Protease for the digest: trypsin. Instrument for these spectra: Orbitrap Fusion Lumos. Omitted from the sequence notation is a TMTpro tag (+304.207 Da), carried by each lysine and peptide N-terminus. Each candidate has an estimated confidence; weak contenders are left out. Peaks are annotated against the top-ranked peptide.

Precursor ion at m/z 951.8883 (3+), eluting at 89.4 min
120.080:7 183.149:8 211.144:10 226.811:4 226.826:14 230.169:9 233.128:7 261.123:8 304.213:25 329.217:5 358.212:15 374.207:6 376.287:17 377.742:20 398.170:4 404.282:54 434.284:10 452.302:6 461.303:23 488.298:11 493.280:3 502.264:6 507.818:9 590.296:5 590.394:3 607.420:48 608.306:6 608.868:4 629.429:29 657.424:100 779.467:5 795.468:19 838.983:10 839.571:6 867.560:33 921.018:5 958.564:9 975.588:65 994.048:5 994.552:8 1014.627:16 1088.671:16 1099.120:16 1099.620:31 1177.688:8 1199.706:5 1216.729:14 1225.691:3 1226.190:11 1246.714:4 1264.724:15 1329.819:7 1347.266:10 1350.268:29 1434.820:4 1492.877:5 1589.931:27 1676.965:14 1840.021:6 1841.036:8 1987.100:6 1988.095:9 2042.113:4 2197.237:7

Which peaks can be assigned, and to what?
* 120.080 = immonium F
* 183.149 = int. PI-CO
* 211.144 = int. PI
* 233.128 = int. PY-CO
* 261.123 = int. PY
* 304.213 = y2 2+
* 358.212 = int. PIF
* 374.207 = int. PYL
* 376.287 = a1
* 398.170 = int. FYS
* 404.282 = b1
* 461.303 = b2
* 488.298 = y6 2+
* 502.264 = int. PYLQ
* 590.394 = y2-NH3
* 607.420 = y2
* 608.306 = int. PIFYS
* 608.868 = y8 2+
* 629.429 = a4
* 657.424 = b4
* 779.467 = y4
* 795.468 = y11 2+
* 838.983 = y12 2+
* 839.571 = a6
* 867.560 = b6
* 958.564 = y6-NH3
* 975.588 = y6
* 994.048 = y14 2+
* 994.552 = y14 2+ iso1
* 1014.627 = b7
* 1088.671 = y7
* 1099.120 = y16 2+
* 1099.620 = y16 2+ iso1
* 1177.688 = b8
* 1199.706 = y8-NH3
* 1216.729 = y8
* 1225.691 = y19 2+
* 1246.714 = b9-H2O
* 1264.724 = b9
* 1329.819 = y9
* 1492.877 = y10
* 1589.931 = y11
* 1676.965 = y12
* 1840.021 = y13
* 1841.036 = y13 iso1
* 1987.100 = y14
* 1988.095 = y14 iso1
* 2197.237 = y16

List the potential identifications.
VGPVPIFYSPYLQLPVGDKR
Posterior probability: 99%

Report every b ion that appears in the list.
b1, b2, b4, b6, b7, b8 and b9.

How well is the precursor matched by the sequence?
m/z (calc) = 951.8889; error = -0.7 ppm.